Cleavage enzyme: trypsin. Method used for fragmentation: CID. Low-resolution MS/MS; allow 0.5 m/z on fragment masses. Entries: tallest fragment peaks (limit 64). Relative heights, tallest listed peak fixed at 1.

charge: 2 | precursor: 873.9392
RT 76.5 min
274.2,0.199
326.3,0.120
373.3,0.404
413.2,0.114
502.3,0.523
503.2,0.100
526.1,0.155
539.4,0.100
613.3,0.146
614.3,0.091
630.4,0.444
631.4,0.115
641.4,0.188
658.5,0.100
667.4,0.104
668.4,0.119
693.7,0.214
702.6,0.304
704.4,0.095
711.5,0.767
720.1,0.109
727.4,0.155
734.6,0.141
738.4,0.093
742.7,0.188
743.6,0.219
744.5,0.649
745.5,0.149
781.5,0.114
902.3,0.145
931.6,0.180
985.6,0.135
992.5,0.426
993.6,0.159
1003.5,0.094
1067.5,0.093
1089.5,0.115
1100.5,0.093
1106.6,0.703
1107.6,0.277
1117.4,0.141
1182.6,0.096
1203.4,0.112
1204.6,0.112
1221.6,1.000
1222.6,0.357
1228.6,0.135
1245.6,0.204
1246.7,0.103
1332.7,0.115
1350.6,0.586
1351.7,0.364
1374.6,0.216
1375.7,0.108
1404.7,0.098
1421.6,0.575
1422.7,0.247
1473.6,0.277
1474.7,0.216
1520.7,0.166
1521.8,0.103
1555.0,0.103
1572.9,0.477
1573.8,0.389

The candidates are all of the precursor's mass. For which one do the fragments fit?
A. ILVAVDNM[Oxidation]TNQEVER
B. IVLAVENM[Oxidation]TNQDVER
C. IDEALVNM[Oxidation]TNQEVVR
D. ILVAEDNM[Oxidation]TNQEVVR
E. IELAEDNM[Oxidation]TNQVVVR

The peptide is ILVAEDNM[Oxidation]TNQEVVR (D). The b and y ion matches total 6 for A, 5 for B, 15 for C, 22 for D and 5 for E.

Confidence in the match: near certain, 99%
Assignments: 274.2 = y2, 326.3 = b3, 373.3 = y3, 502.3 = y4, 503.2 = y4 M+1, 613.3 = y5-NH3 or a6, 630.4 = y5, 631.4 = y5 M+1, 641.4 = b6, 711.5 = y12++, 727.4 = a7 or y6-NH3, 738.4 = b7-NH3, 744.5 = y6, 745.5 = y6 M+1, 902.3 = b8, 992.5 = y8, 993.6 = y8 M+1, 1003.5 = b9, 1089.5 = y9-NH3 or a10, 1100.5 = b10-NH3, 1106.6 = y9, 1107.6 = y9 M+1, 1117.4 = b10, 1221.6 = y10, 1222.6 = y10 M+1, 1228.6 = b11-NH3, 1245.6 = b11, 1246.7 = b11 M+1, 1350.6 = y11, 1351.7 = y11 M+1, 1374.6 = b12, 1375.7 = b12 M+1, 1421.6 = y12, 1422.7 = y12 M+1, 1473.6 = b13, 1474.7 = b13 M+1, 1520.7 = y13, 1521.8 = y13 M+1, 1572.9 = b14, 1573.8 = b14 M+1